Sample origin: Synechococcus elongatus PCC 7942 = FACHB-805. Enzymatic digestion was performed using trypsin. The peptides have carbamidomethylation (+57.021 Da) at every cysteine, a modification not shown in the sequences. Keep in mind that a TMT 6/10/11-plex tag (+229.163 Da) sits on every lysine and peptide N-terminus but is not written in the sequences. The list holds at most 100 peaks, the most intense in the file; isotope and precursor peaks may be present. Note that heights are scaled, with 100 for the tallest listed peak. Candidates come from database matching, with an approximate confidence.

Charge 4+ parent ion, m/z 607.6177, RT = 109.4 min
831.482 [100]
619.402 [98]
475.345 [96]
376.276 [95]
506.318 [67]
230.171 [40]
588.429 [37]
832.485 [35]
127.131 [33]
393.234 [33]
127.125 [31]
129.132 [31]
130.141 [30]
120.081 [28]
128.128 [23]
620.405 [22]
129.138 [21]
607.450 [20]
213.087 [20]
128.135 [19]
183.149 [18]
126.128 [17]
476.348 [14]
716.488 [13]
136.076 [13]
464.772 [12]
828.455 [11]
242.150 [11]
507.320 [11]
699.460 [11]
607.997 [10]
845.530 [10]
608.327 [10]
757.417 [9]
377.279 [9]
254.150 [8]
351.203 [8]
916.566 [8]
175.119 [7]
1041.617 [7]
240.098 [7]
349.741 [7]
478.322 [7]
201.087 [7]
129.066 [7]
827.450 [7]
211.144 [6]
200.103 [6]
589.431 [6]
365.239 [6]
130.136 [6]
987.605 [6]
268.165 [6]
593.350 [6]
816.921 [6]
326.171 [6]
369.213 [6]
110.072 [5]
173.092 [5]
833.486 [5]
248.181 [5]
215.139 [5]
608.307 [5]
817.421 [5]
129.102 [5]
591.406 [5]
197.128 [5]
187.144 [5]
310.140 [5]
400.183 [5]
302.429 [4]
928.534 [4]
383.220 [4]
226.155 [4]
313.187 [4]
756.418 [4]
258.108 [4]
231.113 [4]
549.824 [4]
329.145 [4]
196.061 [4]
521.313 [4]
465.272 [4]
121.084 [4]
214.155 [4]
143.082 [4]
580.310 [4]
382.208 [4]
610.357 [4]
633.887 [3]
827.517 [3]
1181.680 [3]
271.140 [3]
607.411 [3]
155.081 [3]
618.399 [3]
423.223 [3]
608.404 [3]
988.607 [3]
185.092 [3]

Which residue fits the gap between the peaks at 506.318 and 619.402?
The spacing comes out at 113.084. That corresponds to leucine or isoleucine (L/I), residue mass 113.084.

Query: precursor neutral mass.
First m/z − 1.00728, then × 4: 2426.442 Da.

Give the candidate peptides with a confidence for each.
YLLPDPIGTLQAAEQLVK 0.90

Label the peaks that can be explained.
126.128 is reporter, 127.125 is reporter, 127.131 is reporter, 128.128 is reporter, 128.135 is reporter, 129.132 is reporter, 129.138 is reporter, 130.136 is reporter, 130.141 is reporter, 136.076 is Y immonium, 143.082 is int. AA, 173.092 is int. AE-CO, 183.149 is int. LP-CO, 185.092 is int. PD-CO, 187.144 is int. TL-CO, 197.128 is int. TL-H2O, 200.103 is int. QA, 201.087 is int. AE, 211.144 is int. LP, 213.087 is int. PD, 214.155 is int. LQ-CO, 215.139 is int. TL, 230.171 is cleaved tag, 240.098 is int. EQ-H2O, 242.150 is int. LQ, 258.108 is int. EQ, 268.165 is int. PIG, 271.140 is int. QAA, 310.140 is int. PDP, 313.187 is int. LQA, 326.171 is int. LPD, 329.145 is int. AEQ, 365.239 is a1, 369.213 is int. PIGT, 376.276 is y1, 377.279 is y1 M+1, 393.234 is b1, 400.183 is int. QAAE, 423.223 is int. LPDP, 475.345 is y2, 476.348 is y2 M+1, 478.322 is a2, 506.318 is b2, 507.320 is b2 M+1, 549.824 is y8-NH3++, 588.429 is y3, 589.431 is y3 M+1, 591.406 is a3, 610.357 is int. PIGTLQ, 619.402 is b3, 620.405 is b3 M+1, 699.460 is y4-NH3, 716.488 is y4, 827.517 is y5-H2O, 831.482 is b5, 832.485 is b5 M+1, 833.486 is b5 M+2, 845.530 is y5, 916.566 is y6, 928.534 is b6, 987.605 is y7, 988.607 is y7 M+1, 1041.617 is b7, 1181.680 is b9-H2O

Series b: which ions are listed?
b1, b2, b3, b5, b6 and b7.

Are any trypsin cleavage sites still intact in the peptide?
The peptide contains none.

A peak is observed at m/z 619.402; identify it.
At m/z 619.402: b3, corresponding to the first 3 residues (YLL), charge 1+.